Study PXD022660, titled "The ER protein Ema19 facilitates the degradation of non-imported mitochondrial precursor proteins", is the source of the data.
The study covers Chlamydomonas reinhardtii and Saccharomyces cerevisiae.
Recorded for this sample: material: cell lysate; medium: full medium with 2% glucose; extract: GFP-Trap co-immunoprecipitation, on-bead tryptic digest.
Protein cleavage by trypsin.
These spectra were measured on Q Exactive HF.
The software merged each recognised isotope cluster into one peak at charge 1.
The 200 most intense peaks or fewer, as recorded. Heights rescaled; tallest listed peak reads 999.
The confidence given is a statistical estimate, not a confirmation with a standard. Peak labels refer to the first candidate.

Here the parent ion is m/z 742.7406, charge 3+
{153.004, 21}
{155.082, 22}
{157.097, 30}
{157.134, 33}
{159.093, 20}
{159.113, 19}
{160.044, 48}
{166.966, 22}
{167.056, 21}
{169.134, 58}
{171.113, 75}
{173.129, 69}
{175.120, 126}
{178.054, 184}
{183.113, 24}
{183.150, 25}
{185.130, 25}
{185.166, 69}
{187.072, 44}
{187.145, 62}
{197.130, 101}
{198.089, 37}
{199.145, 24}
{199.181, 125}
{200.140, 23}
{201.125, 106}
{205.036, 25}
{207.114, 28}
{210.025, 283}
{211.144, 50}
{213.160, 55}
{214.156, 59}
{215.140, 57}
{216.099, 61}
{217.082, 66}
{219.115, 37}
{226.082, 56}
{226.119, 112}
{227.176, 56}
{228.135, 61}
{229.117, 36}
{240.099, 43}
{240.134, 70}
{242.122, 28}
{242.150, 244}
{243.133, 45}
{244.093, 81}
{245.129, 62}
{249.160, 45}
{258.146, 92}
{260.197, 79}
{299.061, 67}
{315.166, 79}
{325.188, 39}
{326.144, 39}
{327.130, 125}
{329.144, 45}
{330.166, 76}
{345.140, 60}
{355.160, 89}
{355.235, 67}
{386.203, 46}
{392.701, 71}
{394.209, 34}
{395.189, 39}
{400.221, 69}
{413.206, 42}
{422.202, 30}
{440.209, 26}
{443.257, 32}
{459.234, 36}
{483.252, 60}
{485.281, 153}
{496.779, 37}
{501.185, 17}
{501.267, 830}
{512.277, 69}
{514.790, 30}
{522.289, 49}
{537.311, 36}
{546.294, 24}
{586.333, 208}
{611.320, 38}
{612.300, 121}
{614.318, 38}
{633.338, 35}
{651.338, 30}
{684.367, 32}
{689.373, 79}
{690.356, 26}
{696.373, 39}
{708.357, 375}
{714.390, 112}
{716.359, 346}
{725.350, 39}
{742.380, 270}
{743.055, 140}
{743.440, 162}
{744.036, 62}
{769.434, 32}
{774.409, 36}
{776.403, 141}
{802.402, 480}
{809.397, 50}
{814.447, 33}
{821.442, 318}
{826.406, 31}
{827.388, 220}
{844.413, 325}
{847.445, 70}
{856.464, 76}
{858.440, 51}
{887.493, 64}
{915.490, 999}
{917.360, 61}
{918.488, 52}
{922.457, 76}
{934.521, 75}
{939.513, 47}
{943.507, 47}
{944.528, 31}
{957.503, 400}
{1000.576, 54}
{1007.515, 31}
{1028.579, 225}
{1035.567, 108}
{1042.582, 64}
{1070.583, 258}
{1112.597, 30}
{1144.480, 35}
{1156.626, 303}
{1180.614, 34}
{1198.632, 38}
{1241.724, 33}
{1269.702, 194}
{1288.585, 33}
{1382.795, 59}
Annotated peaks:
m/z 501.267: y4
m/z 315.166: y5 2+ +Q
m/z 716.359: y6 +S
m/z 844.413: y7 +Q
m/z 957.503: y8 +I
m/z 1070.583: y9 +L
m/z 1198.632: y10 +Q
m/z 802.402: b8
m/z 915.490: b9 +L
m/z 1028.579: b10 +L
m/z 514.790: b10 2+
m/z 1156.626: b11 +Q
m/z 1269.702: b12 +L
m/z 1382.795: b13 +I
m/z 258.146: y2-H2O
m/z 386.203: y3-H2O
m/z 483.252: y4-H2O
m/z 611.320: y5-H2O
m/z 612.300: y5-NH3
m/z 826.406: y7-H2O
m/z 827.388: y7-NH3
m/z 1180.614: y10-H2O
m/z 392.701: b8-H2O 2+
m/z 774.409: a8
m/z 887.493: a9
m/z 1000.576: a10
m/z 1241.724: a12
m/z 157.134: internal AL-CO
m/z 185.130: internal AL
m/z 199.181: internal LL-CO
m/z 214.156: internal LQ-CO
m/z 216.099: internal QS
m/z 226.119: internal QP
m/z 227.176: internal LL
m/z 242.150: internal LQ
m/z 355.160: internal PQE
m/z 355.235: internal LLQ
Interpretation: VREASTSALLQLIQSQPQEK
How sure: 0.90
Monoisotopic mass: 2225.2016 Da; Explained intensity: 49%; Backbone bonds with an ion: 9 of 19; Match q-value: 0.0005; Organism: Saccharomyces cerevisiae; Stretches of unproven order: V1-A8, P17-K20